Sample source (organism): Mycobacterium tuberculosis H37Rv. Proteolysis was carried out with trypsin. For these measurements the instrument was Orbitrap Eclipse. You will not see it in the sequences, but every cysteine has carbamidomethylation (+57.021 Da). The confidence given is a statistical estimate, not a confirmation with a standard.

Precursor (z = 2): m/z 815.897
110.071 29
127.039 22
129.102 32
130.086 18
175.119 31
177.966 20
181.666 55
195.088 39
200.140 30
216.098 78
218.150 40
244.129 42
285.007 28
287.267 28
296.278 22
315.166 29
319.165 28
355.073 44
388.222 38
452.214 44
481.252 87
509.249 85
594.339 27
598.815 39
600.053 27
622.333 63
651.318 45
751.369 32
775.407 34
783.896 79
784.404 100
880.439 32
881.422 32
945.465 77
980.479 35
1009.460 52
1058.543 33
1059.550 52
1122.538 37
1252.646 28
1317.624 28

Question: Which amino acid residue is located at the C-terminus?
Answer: K, that is, lysine.

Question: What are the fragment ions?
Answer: y2 +AK (218.150); y4 +SM(ox) (452.214); y7 +GAA (651.318); y11 (1009.460); y12 +L (1122.538); b2 +TN (216.098); b3 +V (315.166); b5 +GH (509.249); b6 +L (622.333); b7 +E (751.369); b10 +SAA (980.479); y1-H2O (129.102); y1-NH3 (130.086); y2-H2O (200.140); y4-CH4SO (388.222); y11-CH4SO (945.465); y12-CH4SO (1058.543); a5 (481.252); a6 (594.339); parent-CH4SO++ (783.896); immonium H (110.071); parent-CH4SO++ isotope (784.404)

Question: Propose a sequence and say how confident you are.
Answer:
* TNVGHLESAAGAASM(ox)AK - 99%